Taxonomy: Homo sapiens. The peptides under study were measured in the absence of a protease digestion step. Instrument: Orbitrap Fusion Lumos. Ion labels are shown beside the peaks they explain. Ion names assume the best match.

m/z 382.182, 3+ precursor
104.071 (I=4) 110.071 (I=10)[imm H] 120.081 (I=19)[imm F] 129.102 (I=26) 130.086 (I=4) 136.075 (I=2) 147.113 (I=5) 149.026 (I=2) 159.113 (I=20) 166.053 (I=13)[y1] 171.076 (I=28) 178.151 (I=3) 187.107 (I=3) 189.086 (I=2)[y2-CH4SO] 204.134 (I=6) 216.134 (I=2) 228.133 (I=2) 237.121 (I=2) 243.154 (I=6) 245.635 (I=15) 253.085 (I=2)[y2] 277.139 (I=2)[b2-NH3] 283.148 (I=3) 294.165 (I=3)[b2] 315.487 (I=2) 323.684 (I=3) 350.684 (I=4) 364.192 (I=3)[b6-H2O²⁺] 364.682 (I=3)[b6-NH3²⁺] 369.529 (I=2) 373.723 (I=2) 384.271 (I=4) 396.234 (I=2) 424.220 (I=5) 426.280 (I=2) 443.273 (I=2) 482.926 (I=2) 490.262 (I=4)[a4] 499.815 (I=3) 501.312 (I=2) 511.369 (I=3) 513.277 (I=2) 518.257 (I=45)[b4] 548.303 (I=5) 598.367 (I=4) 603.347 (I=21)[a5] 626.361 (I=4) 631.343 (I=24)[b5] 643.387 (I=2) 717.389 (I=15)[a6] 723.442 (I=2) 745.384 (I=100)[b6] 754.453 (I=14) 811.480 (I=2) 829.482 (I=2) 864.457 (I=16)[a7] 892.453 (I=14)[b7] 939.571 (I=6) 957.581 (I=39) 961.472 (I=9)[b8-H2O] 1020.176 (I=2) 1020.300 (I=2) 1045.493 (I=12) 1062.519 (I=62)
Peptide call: HRSHLNFSM[Oxidation]
Certainty: firm, 99%
Mods: oxidation on M9; Chemical formula: C48H73N17O14S; Calculated monoisotopic mass: 1143.5244 Da; Bond coverage: 6 of 8; Taxon: Homo sapiens; Observed mass: 1143.524 Da; Order taken from the database: H1-R2, S3-H4